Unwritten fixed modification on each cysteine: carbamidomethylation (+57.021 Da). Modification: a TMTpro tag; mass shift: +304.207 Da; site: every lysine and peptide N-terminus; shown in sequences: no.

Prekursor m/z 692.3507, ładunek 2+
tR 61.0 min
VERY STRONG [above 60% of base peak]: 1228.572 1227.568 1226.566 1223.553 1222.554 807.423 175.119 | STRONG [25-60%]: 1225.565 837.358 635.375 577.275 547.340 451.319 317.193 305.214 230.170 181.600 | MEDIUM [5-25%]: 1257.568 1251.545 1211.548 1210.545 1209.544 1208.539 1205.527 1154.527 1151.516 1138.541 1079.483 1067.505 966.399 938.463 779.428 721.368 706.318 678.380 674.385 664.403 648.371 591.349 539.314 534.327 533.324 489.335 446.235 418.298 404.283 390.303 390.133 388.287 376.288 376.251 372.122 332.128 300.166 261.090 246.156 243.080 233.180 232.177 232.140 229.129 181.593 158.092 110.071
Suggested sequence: LEMEMEAAR (99%)
PTMs: only the fixed ones
Calculated mass: 1382.6859 Da
Share of listed intensity explained: 39%
Taxon: Mus musculus
Observed mass: 1382.687 Da
Peak identities:
y1 175.119
y2 246.156
y3 317.193
y4 446.235
y5 577.275
y6 706.318
y7 837.358
y8 966.399
b1 418.298
b2 547.340
b3 678.380
b4 807.423
b5 938.463
b6 1067.505
b7 1138.541
y1-NH3 158.092
y2-NH3 229.129
y3-NH3 300.166
a1 390.303
a4 779.428
int(MEA) 332.128
int(EME-H2O) 372.122
int(EME) 390.133
cleaved tag 305.214

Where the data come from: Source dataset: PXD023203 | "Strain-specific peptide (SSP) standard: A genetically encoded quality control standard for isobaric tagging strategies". The analysed material came from Mus musculus. Mouse liver proteins digested with trypsin, peptides labelled with TMTpro 16-plex, pooled 1:1 across channels, C18 SPE; Orbitrap Eclipse LC-MS with hrMS2, SPS-MS3 or RTS-MS3 acquisition, with or without FAIMS. Recorded for this sample: material: liver; mixed channels: liver from 8 mouse strains (129S1/SvImJ, A/J, C57BL/6J, CAST/EiJ, NOD/ShiLtJ, NZO/HlLtJ, PWK/PhJ, WSB/EiJ). The peptides come from proteins digested with trypsin. Note that the data were acquired on Orbitrap Eclipse with HCD fragmentation.